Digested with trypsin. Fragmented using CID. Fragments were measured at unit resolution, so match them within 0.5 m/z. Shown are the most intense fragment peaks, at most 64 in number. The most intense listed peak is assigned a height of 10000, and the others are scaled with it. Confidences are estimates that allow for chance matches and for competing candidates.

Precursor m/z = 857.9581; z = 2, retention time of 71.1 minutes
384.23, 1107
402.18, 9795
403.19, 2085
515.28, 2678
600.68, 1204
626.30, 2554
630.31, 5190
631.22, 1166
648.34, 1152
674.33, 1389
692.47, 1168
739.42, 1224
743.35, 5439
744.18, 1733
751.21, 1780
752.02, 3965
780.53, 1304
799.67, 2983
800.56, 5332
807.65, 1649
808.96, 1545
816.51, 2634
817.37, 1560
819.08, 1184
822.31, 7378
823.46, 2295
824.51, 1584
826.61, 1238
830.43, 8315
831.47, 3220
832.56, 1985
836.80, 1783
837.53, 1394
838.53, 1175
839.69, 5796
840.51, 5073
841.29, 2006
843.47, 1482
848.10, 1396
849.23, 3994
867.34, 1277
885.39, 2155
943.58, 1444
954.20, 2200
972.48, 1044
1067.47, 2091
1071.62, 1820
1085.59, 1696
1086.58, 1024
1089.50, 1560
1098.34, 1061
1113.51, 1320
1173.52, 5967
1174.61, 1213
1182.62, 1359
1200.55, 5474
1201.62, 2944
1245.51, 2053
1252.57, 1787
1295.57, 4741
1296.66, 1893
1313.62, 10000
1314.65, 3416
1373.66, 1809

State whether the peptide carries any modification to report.
Modifications to report: none.

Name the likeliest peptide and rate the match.
IVESLDDLSLDIPSAK
Reliability: 99%

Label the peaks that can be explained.
1313.62 = b12, 402.18 = y4, 830.43 = y8, 1173.52 = y11, 1200.55 = b11, 743.35 = y7, 630.31 = y6, 1295.57 = b12-H2O, 849.23 = p-H2O²⁺, 752.02 = y14²⁺, 1314.65 = b12 13C, 831.47 = y8 13C, 1201.62 = b11 13C, 515.28 = y5, 885.39 = b8, 1067.47 = b10-H2O, 403.19 = y4 13C, 1296.66 = b12-H2O 13C, 1373.66 = y13, 744.18 = y7 13C, 1085.59 = b10, 943.58 = y9, 1182.62 = b11-H2O, 867.34 = b8-H2O, 1174.61 = y11 13C, 631.22 = y6 13C, 972.48 = b9, 1086.58 = b10 13C

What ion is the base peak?
Peak at m/z 1313.62, assigned b12: the first 12 residues (IVESLDDLSLDI), charge 1+.

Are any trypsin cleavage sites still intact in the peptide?
No.